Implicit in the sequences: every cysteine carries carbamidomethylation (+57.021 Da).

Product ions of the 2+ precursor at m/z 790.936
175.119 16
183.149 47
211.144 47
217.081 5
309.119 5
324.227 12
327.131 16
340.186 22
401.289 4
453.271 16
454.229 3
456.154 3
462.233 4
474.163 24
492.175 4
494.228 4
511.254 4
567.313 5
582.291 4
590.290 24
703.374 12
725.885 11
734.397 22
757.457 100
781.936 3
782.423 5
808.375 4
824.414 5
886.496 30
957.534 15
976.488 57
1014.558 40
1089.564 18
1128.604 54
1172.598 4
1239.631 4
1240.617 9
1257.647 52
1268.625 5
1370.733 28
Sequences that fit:
1. LPIENGAEPSATLIR (confidence 0.99)
Chemical formula: C69H117N19O23 | Bond coverage: 10 of 14 | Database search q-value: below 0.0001 | Species: Bdellovibrio bacteriovorus | Stretches of unproven order: P9-T12
Peak identities: 175.12: y1, 401.29: y3, 757.46: y7, 886.50: y8, 957.53: y9, 1014.56: y10, 1128.60: y11, 1257.65: y12, 1370.73: y13, 734.40: y14++, 211.14: b2, 324.23: b3, 453.27: b4, 567.31: b5, 824.41: b8, 1239.63: y12-H2O, 1240.62: y12-NH3, 725.89: y14-NH3++, 183.15: a2, 781.94: precursor-H2O++, 782.42: precursor-NH3++, 340.19: int(PIE), 454.23: int(PIEN), 511.25: int(PIENG), 582.29: int(PIENGA)
Probably mixed in: ESQM[+15.9949]IWSLGASAER [z=2] - 217.08: b2, 462.23: y4, 492.18: b4, 590.29: y6, 703.37: y7, 976.49: y9, 1089.56: y10

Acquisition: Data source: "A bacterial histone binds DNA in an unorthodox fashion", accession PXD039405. The sample: organism: Bdellovibrio bacteriovorus; material: cells; extract: whole cell extract; method: Q Exactive, HCD, 120 min gradient. Proteins were cut into peptides with trypsin. The peptide ions were fragmented by HCD.